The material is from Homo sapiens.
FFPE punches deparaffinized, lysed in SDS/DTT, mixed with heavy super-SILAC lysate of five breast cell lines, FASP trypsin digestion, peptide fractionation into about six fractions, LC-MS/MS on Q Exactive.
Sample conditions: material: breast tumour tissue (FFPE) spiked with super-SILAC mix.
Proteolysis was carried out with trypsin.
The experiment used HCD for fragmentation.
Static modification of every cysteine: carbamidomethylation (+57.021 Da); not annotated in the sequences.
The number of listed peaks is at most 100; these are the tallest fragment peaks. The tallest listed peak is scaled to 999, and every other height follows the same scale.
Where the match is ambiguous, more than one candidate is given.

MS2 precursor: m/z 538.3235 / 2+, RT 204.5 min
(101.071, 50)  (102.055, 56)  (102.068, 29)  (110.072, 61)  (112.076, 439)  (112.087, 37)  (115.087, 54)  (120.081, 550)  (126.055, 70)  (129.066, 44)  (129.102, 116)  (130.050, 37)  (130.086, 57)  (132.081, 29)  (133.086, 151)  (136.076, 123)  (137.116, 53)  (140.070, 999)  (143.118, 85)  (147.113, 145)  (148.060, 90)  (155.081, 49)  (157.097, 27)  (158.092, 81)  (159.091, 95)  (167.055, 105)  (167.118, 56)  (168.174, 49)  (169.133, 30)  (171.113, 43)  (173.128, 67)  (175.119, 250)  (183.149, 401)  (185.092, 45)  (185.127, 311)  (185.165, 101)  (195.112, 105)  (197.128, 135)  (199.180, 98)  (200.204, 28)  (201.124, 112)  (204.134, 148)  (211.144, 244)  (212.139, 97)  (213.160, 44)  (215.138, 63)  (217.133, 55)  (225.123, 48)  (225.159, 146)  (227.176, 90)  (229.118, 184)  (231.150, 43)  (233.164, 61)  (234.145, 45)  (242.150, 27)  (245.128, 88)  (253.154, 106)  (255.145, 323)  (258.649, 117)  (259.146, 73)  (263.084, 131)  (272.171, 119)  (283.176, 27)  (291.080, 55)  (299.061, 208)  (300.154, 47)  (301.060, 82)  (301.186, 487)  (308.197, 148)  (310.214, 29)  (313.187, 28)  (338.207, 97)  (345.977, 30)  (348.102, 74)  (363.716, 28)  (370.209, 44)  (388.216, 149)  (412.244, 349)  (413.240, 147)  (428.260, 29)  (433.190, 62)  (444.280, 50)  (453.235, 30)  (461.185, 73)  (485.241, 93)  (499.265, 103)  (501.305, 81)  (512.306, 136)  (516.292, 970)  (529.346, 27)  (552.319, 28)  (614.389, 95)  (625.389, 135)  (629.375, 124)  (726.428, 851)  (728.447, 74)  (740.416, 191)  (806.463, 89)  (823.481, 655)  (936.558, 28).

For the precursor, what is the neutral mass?
By the relation M = (m/z − 1.00728) × 2, M is 1074.632 Da.

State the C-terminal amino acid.
R (arginine).

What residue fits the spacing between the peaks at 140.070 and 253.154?
The gap equals 113.084 and corresponds to leucine or isoleucine (L/I), which has a residue mass of 113.084.

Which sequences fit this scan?
[Acetyl]-PLPPIPFPR (very high)

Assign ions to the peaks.
112.076 is a1, 112.087 is immonium R-NH3, 120.081 is immonium F, 140.070 is b1, 158.092 is y1-NH3, 167.118 is int. PP-CO, 175.119 is y1, 183.149 is int. LP-CO, 195.112 is int. PP, 211.144 is int. LP, 217.133 is int. PF-CO, 225.159 is a2, 245.128 is int. PF, 253.154 is b2, 255.145 is y2-NH3, 258.649 is y4(2+), 272.171 is y2, 308.197 is int. LPP, 363.716 is y6(2+), 412.244 is y7(2+), 499.265 is y4-NH3, 516.292 is y4, 552.319 is int. PPIPF, 629.375 is y5, 726.428 is y6, 823.481 is y7, 936.558 is y8

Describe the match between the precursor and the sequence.
Using the theoretical m/z of 538.3186, one obtains an error of +9.1 ppm.

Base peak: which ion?
That's b1 at m/z 140.070, in other words the first residue (P), charge 1+.

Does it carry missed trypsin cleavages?
Missed sites: 0.

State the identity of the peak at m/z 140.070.
That's b1 at m/z 140.070, in other words the first residue (P), charge 1+.